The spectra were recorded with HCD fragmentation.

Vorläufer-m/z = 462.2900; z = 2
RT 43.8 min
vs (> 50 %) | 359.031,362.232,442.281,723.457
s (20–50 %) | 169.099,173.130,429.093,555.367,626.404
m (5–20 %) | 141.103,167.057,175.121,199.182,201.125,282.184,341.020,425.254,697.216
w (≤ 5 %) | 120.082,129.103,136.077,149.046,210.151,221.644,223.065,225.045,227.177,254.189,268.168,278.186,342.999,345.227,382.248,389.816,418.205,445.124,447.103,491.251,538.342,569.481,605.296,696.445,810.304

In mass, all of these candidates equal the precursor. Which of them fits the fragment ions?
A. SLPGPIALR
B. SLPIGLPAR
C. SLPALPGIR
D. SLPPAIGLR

Answer: C

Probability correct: 99%
Marked peaks:
175.121: y1
345.227: y3
442.281: y4
221.644: y4++
555.367: y5
278.186: y5++
626.404: y6
723.457: y7
362.232: y7++
201.125: b2
425.254: y4-NH3
538.342: y5-NH3
173.130: a2
141.103: internal-PA-CO
169.099: internal-PA
268.168: internal-LPG
282.184: internal-LPA